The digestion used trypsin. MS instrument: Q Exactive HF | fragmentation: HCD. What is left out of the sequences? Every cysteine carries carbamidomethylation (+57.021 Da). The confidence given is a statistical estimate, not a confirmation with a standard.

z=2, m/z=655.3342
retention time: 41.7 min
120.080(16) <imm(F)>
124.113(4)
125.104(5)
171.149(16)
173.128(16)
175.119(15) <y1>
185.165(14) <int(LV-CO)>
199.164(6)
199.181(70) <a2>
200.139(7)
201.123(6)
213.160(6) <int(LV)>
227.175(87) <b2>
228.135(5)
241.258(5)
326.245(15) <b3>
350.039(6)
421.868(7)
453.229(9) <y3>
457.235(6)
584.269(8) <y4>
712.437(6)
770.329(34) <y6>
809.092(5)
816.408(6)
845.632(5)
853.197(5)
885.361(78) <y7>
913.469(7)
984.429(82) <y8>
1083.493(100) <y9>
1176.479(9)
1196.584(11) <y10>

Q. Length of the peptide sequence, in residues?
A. Residues: 11.

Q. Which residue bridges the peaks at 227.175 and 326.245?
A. That is a gap of 99.070, so it matches valine (V) (residue mass 99.068).

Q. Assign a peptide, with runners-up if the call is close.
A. ILVVDDAMFMR (0.99)

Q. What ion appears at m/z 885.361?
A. Assignment for m/z 885.361: y7, i.e. the last 7 residues (DDAMFMR), charge 1+.

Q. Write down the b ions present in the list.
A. b2 and b3.

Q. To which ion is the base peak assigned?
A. For m/z 1083.493, the assignment is y9: the last 9 residues (VVDDAMFMR), charge 1+.